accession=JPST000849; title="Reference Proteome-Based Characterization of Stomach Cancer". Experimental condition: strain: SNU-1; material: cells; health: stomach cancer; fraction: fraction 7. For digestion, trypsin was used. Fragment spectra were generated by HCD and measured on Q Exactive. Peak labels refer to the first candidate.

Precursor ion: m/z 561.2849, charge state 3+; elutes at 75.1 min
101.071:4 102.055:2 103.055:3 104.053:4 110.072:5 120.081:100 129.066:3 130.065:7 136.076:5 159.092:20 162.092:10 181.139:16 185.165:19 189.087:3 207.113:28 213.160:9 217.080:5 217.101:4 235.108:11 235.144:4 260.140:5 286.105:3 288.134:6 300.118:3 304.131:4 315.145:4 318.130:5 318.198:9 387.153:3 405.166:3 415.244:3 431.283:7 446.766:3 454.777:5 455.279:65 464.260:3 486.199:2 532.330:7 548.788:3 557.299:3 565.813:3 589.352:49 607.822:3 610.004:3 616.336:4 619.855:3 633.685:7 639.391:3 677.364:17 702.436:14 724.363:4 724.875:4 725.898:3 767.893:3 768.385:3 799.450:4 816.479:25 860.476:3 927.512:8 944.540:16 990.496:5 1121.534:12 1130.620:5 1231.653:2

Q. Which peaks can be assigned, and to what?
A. 181.14 = y1 +R[+6.0201] | 318.20 = y2 +H | 431.28 = y3 +L | 532.33 = y4 +T | 589.35 = y5 +G | 702.44 = y6 +L | 816.48 = y7 +N | 944.54 = y8 +Q | 1130.62 = y9 +W | 565.81 = y9 2+ | 616.34 = y10 2+ +T | 767.89 = y13 2+ +SSE | 235.11 = b2 +FS | 799.45 = y7-NH3 | 927.51 = y8-NH3 | 464.26 = y8-NH3 2+ | 557.30 = y9-NH3 2+ | 607.82 = y10-NH3 2+ | 304.13 = b3-H2O | 207.11 = a2 | 189.09 = int(SE-CO) | 217.08 = int(SE) | 260.14 = int(TW-CO) | 288.13 = int(TW) | 300.12 = int(SET-H2O) | 315.15 = int(WQ) | 318.13 = int(SET) | 101.07 = immonium Q | 102.06 = immonium E | 110.07 = immonium H | 120.08 = immonium F | 159.09 = immonium W

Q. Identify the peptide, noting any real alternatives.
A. {"FSSETWQNLGTLHR[+6.0201]": "99%"}

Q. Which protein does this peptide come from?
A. Putative protein-lysine deacylase ABHD14B (ABHD14B, Q96IU4), residues 43 to 56.

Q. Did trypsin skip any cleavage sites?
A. No, none.

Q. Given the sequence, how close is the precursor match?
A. The calculated m/z comes out at 561.2845, for an error of +0.8 ppm.